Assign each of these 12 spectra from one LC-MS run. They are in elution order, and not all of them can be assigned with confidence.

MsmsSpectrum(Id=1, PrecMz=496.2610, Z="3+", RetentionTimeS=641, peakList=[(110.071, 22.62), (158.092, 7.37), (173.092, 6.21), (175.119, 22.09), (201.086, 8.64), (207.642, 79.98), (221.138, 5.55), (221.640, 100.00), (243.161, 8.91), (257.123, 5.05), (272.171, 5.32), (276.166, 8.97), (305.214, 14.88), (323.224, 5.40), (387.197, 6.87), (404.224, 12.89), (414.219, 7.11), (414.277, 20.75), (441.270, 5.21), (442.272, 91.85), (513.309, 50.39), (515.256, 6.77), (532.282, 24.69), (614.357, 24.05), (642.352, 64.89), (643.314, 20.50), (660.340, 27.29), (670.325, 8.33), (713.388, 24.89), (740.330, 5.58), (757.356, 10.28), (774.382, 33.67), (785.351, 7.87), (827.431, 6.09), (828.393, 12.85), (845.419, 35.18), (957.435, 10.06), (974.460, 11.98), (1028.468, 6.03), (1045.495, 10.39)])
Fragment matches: 110.071: imm(H) | 158.092: y1-NH3 | 173.092: internal AE-CO | 175.119: y1 | 201.086: internal AE | 221.640: b1++ | 257.123: internal QQ | 276.166: y2 | 305.214: whole tag | 387.197: y3-NH3 | 404.224: y3 | 414.219: b5++ | 414.277: a1 | 442.272: b1 | 513.309: b2 | 515.256: y4-NH3 | 532.282: y4 | 614.357: a3 | 642.352: b3 | 643.314: y5-NH3 | 660.340: y5 | 713.388: b4 | 757.356: y6-NH3 | 774.382: y6 | 827.431: b5 | 828.393: y7-NH3 | 845.419: y7 | 957.435: y8-NH3 | 974.460: y8 | 1028.468: y9-NH3 | 1045.495: y9
Proposed sequence: [+304.2071]-HAEANQQQTR 99%

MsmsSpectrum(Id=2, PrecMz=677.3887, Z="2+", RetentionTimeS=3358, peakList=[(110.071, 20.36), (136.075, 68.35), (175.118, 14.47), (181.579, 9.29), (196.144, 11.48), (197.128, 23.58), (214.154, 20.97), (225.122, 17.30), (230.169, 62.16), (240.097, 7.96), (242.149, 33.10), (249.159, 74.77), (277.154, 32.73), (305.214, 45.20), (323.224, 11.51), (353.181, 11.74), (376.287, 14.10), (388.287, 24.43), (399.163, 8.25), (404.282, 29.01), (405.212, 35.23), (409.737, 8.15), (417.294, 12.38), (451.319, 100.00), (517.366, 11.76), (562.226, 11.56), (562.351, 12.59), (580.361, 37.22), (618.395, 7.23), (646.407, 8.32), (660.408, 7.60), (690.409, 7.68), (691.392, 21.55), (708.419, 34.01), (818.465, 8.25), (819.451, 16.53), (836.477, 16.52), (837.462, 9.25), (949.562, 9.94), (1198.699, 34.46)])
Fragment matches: 136.075: imm(Y) | 214.154: internal LQ-CO | 242.149: internal LQ | 249.159: a2 | 277.154: b2 | 305.214: whole tag | 405.212: b3 | 409.737: y4-H2O++ | 451.319: y1 | 562.351: y2-H2O | 580.361: y2 | 690.409: y3-H2O | 691.392: y3-NH3 | 708.419: y3 | 818.465: y4-H2O | 819.451: y4-NH3 | 836.477: y4 | 949.562: y5
Proposed sequence: YLQLQQEK[+304.2071] 99%

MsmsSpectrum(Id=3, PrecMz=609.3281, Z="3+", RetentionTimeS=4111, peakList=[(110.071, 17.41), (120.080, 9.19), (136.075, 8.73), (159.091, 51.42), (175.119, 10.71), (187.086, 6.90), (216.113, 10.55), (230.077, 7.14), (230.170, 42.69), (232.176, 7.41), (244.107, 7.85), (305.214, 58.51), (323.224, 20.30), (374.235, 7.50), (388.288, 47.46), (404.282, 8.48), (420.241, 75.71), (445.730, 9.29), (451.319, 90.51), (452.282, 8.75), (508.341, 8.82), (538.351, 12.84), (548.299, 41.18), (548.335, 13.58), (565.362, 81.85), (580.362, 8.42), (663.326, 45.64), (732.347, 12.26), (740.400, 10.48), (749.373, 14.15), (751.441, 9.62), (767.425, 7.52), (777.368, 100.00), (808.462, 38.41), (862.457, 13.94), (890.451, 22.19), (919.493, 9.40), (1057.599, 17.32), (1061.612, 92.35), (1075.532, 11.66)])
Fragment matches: 159.091: imm(W) | 216.113: internal GW-CO | 230.077: internal DN | 244.107: internal GW | 305.214: whole tag | 420.241: b1 | 451.319: y1 | 548.299: b2 | 548.335: y2-NH3 | 565.362: y2 | 663.326: b3 | 749.373: a4 | 751.441: y3 | 777.368: b4 | 808.462: y4 | 862.457: a5 | 890.451: b5 | 919.493: y5-NH3 | 1075.532: b7
Proposed sequence: [+304.2071]-N[+0.9840]QDNLQGWNK[+304.2071] 99%

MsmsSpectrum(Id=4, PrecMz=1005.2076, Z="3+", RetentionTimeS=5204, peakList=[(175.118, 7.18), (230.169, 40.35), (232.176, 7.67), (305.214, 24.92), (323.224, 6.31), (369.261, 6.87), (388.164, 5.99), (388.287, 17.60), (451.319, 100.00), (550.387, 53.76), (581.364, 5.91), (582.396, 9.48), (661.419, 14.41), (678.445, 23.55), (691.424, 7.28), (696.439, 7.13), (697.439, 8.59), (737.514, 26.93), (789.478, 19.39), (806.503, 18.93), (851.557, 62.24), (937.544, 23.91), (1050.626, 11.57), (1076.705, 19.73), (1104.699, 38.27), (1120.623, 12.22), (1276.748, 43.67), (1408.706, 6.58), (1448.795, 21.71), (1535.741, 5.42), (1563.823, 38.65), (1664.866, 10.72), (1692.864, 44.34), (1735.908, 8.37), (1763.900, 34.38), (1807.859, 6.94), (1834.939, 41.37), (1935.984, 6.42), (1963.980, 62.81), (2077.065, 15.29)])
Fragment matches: 305.214: whole tag | 369.261: b1++ | 388.164: internal MQQ | 451.319: y1 | 550.387: y2 | 581.364: b6++ | 661.419: y3-NH3 | 678.445: y3 | 737.514: b1 | 789.478: y4-NH3 | 806.503: y4 | 851.557: b2 | 937.544: y5 | 1050.626: y6 | 1076.705: a5 | 1104.699: b5 | 1276.748: b7 | 1448.795: b9 | 1563.823: b10 | 1664.866: a11 | 1692.864: b11 | 1735.908: a12 | 1763.900: b12 | 1834.939: b13 | 1935.984: a14 | 1963.980: b14 | 2077.065: b15
Proposed sequence: [+304.2071]-K[+304.2071]NPGVGN[+0.9840]GDDEAAELMQQVK[+304.2071] 99%

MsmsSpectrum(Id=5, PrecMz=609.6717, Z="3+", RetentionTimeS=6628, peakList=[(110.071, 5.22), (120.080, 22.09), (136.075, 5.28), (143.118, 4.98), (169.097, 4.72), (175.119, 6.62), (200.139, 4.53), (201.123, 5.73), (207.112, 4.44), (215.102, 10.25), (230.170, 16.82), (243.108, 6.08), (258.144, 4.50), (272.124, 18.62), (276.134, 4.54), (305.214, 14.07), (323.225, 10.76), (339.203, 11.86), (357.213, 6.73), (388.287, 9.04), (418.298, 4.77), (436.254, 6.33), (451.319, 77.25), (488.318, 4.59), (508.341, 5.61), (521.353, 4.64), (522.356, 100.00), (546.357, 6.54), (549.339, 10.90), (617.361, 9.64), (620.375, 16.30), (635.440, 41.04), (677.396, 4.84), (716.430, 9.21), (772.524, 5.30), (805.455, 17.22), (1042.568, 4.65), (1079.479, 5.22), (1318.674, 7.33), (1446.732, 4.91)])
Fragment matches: 120.080: imm(F) | 201.123: internal IS | 215.102: b2 | 243.108: internal QN | 258.144: internal GIS | 272.124: b3 | 276.134: internal FQ | 305.214: whole tag | 451.319: y1 | 522.356: y2 | 635.440: y3 | 1079.479: b10
Proposed sequence: VDGISMSFQNLLAK[+304.2071] 90%

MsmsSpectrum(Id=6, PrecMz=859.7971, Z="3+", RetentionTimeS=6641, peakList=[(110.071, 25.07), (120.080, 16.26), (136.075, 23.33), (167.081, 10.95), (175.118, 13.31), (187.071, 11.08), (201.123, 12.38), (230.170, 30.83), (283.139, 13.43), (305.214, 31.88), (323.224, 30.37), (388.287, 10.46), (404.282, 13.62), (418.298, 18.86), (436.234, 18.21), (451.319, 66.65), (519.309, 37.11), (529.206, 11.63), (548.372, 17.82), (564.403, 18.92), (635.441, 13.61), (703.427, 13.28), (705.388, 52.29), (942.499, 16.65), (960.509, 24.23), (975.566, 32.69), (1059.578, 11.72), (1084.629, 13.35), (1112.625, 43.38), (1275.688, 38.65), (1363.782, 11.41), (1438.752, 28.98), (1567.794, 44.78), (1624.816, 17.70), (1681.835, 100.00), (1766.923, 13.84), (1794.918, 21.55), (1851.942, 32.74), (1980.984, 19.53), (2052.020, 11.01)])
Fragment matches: 305.214: whole tag | 451.319: y1 | 564.403: y2 | 635.441: y3
Proposed sequence: ESSLILAVTPANMDLANSDALK[+304.2071] 60% / another sequence or form 40%

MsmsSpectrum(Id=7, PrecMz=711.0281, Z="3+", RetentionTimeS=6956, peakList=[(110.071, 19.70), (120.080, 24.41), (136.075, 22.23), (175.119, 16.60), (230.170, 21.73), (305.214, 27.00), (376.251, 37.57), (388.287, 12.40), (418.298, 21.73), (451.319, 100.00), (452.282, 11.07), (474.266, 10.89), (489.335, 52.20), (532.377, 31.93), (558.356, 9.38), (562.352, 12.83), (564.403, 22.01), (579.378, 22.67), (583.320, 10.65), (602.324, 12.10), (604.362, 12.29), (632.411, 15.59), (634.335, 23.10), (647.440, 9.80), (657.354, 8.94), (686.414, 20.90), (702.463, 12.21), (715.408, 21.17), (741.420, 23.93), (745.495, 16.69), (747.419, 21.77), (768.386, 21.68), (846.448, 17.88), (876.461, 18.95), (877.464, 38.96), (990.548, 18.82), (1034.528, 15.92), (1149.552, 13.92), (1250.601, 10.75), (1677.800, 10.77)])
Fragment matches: 175.119: y1 | 305.214: whole tag | 376.251: b1 | 474.266: y4 | 489.335: b2 | 602.324: y5 | 715.408: y6 | 768.386: b4 | 846.448: y7 | 1034.528: y9 | 1149.552: y10 | 1250.601: y11
Proposed sequence: [+304.2071]-ALC[+47.9847]QITDSTMLQAVER 90%

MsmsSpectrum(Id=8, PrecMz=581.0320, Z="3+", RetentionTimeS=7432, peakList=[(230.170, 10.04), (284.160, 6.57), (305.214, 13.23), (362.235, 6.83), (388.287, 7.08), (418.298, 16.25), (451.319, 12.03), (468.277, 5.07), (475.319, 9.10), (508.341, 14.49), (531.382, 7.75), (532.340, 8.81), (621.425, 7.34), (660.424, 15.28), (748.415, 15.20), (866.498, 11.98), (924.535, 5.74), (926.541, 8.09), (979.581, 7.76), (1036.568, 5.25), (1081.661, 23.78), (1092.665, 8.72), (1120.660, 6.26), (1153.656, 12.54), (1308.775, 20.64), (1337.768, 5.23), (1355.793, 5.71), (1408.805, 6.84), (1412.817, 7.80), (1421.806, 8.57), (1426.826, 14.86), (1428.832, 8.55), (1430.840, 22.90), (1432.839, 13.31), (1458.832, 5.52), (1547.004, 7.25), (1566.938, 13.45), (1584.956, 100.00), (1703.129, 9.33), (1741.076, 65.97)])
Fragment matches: no assignments
Proposed sequence: no confident match

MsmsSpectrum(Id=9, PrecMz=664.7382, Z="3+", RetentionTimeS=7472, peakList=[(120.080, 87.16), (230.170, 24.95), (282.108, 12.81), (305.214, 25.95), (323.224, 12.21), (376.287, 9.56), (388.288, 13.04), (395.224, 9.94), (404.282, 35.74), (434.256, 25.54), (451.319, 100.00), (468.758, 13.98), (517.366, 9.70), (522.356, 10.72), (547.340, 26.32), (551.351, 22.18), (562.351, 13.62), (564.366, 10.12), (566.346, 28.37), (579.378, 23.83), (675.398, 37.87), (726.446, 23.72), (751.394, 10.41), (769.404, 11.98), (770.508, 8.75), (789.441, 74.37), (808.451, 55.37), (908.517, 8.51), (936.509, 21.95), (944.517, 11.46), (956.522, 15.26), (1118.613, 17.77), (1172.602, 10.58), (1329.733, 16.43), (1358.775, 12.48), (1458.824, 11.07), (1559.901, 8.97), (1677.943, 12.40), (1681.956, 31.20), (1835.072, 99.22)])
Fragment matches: 120.080: imm(F) | 305.214: whole tag | 376.287: a1 | 404.282: b1 | 451.319: y1 | 551.351: b2 | 1329.733: b10
Proposed sequence: [+304.2071]-VFSATLGLVDIVK[+304.2071] plus a sodium ion in place of a proton (+21.982 Da), site not determined 35% / another sequence or form 65%

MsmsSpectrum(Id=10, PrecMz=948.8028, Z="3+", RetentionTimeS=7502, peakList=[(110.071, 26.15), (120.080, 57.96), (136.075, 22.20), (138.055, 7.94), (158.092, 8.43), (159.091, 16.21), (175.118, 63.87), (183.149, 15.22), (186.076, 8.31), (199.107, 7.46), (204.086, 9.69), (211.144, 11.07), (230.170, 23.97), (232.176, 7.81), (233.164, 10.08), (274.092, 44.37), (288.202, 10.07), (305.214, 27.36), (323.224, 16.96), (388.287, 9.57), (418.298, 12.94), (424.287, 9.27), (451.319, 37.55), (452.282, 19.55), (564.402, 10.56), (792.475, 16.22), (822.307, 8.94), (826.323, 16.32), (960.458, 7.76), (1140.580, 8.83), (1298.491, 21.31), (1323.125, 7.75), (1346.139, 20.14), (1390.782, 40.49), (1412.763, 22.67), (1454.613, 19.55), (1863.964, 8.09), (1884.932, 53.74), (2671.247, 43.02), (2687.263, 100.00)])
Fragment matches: 120.080: imm(F) | 136.075: imm(Y) | 158.092: y1-NH3 | 159.091: imm(W) | 175.118: y1 | 288.202: y2 | 305.214: whole tag | 424.287: a1 | 452.282: b1 | 792.475: y6 | 960.458: b5 | 1390.782: y12 | 1454.613: b9 | 1884.932: y16
Proposed sequence: [+304.2071]-FYTEDGNWDLVGNNTPIFFIR, carrying a sodium ion in place of a proton (+21.982 Da) at an undetermined site 40% / another sequence or form 60%

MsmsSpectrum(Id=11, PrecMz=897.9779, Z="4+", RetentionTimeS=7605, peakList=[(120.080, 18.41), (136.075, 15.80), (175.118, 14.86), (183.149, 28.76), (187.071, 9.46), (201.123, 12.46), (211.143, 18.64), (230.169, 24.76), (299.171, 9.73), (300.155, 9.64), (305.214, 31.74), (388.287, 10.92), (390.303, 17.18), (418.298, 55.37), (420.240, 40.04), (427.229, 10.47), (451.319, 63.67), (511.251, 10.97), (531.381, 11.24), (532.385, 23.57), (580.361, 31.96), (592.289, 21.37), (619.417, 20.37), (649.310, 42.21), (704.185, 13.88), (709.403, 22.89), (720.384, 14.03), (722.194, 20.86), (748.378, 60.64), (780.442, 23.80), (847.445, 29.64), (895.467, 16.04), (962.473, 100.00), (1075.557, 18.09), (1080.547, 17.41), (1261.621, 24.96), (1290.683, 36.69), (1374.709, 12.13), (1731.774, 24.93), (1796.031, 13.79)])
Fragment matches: 183.149: internal IP-CO | 187.071: internal GE | 201.123: internal SL | 211.143: internal IP | 299.171: internal QGL | 300.155: internal IGE | 305.214: whole tag | 420.240: b1 | 427.229: internal LQQG | 451.319: y1 | 511.251: internal PLGQD | 580.361: y2 | 592.289: b3 | 649.310: b4 | 709.403: y3 | 720.384: a5 | 748.378: b5 | 780.442: y4 | 847.445: b6 | 895.467: y5 | 962.473: b7 | 1075.557: b8 | 1080.547: y7 | 1261.621: b10 | 1290.683: y9 | 1374.709: b11
Proposed sequence: [+304.2071]-N[+0.9840]GDGVVDIGELQQGLQSLGIPLGQDAEEK[+304.2071] 98%

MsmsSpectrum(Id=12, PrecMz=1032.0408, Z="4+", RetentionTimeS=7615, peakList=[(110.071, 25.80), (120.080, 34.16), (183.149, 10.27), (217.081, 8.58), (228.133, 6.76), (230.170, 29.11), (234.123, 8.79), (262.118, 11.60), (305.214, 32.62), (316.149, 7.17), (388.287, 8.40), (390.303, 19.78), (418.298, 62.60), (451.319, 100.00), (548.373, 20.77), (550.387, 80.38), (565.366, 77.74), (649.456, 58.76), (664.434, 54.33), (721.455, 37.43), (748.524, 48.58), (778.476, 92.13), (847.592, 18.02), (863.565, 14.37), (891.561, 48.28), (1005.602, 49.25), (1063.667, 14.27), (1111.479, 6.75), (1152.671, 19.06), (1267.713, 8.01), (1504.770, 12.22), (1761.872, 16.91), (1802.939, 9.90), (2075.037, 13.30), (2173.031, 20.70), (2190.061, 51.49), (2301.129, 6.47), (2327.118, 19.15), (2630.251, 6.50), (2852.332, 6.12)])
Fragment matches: 110.071: imm(H) | 120.080: imm(F) | 217.081: internal SE | 228.133: internal LN | 234.123: internal NF-CO | 262.118: internal NF | 305.214: whole tag | 316.149: internal SEV | 390.303: a1 | 418.298: b1 | 451.319: y1 | 550.387: y2 | 565.366: b2 | 649.456: y3 | 664.434: b3 | 721.455: b4 | 748.524: y4 | 778.476: b5 | 847.592: y5 | 863.565: a6 | 891.561: b6 | 1005.602: b7 | 1063.667: y7 | 1152.671: b8 | 1504.770: b11 | 1761.872: b13 | 2075.037: b16 | 2173.031: b17-NH3 | 2190.061: b17 | 2327.118: b18 | 2630.251: b21-H2O | 2852.332: b23
Proposed sequence: [+304.2071]-LFVGGLNFNTDEQALEDHFSSFGPISEVVVVK[+304.2071] with a sodium ion in place of a proton (+21.982 Da); the site is not settled 90%

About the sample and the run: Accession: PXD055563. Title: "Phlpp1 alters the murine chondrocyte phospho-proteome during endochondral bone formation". The sample was obtained from Mus musculus. Experimental condition: material: chondrocytes; extract: total protein (unenriched); fraction: 12. Proteins were digested with trypsin. The data come from Orbitrap Fusion Lumos.